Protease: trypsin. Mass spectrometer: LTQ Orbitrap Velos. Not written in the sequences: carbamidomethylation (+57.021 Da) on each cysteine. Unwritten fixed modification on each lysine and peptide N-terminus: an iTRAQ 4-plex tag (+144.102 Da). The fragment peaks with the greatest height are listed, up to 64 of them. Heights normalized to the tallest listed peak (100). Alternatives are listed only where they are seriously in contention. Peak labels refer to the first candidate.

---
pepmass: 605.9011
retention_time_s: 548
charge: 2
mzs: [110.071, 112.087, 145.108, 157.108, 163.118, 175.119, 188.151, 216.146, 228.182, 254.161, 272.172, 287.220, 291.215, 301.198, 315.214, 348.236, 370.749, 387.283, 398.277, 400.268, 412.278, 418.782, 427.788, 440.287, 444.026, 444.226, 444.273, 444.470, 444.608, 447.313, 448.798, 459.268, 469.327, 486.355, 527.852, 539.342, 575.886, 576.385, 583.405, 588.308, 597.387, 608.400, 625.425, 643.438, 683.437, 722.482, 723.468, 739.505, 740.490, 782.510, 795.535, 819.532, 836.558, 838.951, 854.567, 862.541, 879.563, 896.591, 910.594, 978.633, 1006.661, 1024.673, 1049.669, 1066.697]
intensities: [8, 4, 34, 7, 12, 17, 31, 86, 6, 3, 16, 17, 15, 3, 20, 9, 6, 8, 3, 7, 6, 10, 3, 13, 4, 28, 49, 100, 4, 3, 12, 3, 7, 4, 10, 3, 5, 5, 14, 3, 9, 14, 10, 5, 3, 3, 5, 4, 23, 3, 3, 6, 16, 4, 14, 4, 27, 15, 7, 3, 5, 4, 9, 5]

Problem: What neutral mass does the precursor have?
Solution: From (m/z − 1.00728) × 2 we get 1209.788 Da.

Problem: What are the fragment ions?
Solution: y1 +R (175.12), y2 +P (272.17), y5^2 +VKR (400.27), y6 +P (896.59), y6^2 (448.80), b1 +A (216.15), b2 +V (315.21), y1-H2O (157.11), y2-H2O (254.16), y4-NH3 (683.44), y5-NH3 (782.51), y6-NH3 (879.56), y6-NH3^2 (440.29), y7-NH3 (978.63), a1 (188.15), a2 (287.22), parent-NH3^2 (597.39), internal-PVK (469.33), internal-PVKR (625.43), internal-PVKRP (722.48), immonium R-NH3 (112.09), cleaved tag (145.11)

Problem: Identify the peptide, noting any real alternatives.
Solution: AVPVKRPR
Confidence: secure, 98%
Competing matches: none in contention

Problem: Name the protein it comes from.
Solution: RNA-binding protein Raly (RALY, Q9UKM9), residues 142 to 149.

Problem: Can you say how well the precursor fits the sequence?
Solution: Error in ppm: -3.1 (calculated m/z 605.9029).

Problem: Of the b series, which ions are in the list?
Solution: b1 and b2.

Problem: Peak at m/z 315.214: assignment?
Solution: That peak, m/z 315.214, is b2: the first 2 residues (AV), charge 1+.